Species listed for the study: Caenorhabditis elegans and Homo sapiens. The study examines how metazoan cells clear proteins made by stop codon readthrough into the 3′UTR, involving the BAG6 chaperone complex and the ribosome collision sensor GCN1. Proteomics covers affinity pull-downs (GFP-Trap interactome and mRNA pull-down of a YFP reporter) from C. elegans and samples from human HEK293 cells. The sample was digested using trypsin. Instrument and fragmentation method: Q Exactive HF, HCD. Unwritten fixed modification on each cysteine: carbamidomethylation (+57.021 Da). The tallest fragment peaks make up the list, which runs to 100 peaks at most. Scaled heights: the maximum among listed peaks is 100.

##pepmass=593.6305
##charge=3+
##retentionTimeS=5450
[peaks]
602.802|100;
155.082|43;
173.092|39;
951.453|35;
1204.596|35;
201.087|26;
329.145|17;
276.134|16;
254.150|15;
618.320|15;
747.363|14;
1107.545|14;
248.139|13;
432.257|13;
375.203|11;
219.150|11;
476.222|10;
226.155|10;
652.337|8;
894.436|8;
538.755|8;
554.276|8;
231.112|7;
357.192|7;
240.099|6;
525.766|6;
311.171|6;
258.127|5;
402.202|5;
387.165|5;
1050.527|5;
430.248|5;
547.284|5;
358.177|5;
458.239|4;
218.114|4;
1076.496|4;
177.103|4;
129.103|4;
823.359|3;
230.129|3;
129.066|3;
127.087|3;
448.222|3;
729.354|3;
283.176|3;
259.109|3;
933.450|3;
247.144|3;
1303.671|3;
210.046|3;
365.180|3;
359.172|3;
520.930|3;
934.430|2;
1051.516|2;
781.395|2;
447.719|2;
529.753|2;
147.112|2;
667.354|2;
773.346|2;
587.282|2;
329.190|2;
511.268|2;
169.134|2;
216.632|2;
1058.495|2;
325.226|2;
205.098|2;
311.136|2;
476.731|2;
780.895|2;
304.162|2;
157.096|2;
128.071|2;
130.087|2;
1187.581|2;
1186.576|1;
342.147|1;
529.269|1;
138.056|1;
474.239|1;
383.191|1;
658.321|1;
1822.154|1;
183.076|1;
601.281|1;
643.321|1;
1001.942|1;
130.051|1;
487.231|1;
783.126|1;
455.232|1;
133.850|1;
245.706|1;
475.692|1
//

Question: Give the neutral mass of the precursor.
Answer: Neutral mass: 1777.870 Da; formula: (m/z − 1.00728) × 3.

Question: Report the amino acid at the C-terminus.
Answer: That is lysine (K).

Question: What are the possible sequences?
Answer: AEQFVPGVGFEADREK
Certainty: 99%

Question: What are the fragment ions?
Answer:
147.11 y1
432.26 y3
216.63 y3^2+
547.28 y4
618.32 y5
747.36 y6
894.44 y7
447.72 y7^2+
951.45 y8
1050.53 y9
525.77 y9^2+
1107.55 y10
554.28 y10^2+
1204.60 y11
602.80 y11^2+
1303.67 y12
652.34 y12^2+
201.09 b2
329.15 b3
729.35 b7
129.10 y1-18
130.09 y1-17
529.27 y4-18
365.18 y6-18^2+
933.45 y8-18
934.43 y8-17
1186.58 y11-18
1187.58 y11-17
780.90 y14-18^2+
183.08 b2-18
311.14 b3-18
173.09 a2
127.09 PG-28 internal
155.08 PG internal
157.10 GV internal
177.10 GF-28 internal
205.10 GF internal
219.15 FV-28 internal
247.14 FV internal
248.14 QF-28 internal
254.15 VPG internal
276.13 QF internal
311.17 PGVG internal
375.20 QFV internal
458.24 PGVGF internal
587.28 PGVGFE internal
781.40 y14-18^2+ iso1